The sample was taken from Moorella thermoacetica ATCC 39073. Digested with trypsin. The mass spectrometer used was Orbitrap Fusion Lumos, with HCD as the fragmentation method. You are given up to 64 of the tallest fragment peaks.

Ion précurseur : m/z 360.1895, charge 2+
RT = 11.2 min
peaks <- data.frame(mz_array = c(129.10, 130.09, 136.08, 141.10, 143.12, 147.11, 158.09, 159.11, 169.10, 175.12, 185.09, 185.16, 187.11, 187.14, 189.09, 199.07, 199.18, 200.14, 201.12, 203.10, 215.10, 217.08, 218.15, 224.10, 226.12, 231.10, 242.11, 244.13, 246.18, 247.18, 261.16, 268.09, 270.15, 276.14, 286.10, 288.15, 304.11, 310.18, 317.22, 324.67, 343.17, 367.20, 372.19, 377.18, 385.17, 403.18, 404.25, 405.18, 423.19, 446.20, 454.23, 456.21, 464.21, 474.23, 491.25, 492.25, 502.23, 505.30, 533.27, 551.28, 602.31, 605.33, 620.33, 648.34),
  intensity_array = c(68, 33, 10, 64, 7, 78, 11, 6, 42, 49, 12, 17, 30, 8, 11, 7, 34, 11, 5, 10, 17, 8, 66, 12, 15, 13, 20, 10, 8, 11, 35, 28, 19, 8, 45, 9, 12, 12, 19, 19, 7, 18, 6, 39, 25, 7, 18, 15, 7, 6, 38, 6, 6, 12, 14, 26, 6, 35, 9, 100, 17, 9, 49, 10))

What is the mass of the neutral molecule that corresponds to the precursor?
Neutral mass: 718.364 Da; formula: (m/z − 1.00728) × 2.

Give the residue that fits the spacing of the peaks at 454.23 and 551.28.
The spacing comes out at 97.05. That corresponds to proline (P), residue mass 97.05.

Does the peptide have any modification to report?
No, nothing to report.

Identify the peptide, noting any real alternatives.
- APPSGYK (0.99)

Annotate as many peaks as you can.
129.10: y1-H2O+, 130.09: y1-NH3+, 136.08: Y immonium, 141.10: a2+, 147.11: y1+, 169.10: b2+, 224.10: internal PSG-H2O, 242.11: internal PSG, 276.14: y5++, 310.18: y2+, 324.67: y6++, 367.20: y3+, 405.18: internal PSGY, 454.23: y4+, 502.23: internal PPSGY, 533.27: y5-H2O+, 551.28: y5+, 648.34: y6+
Likely co-fragmented peptide: VDTSVAK [z=2] - 215.10: b2+, 218.15: y2+, 317.22: y3+, 403.18: b4+, 404.25: y4+, 505.30: y5+, 620.33: y6+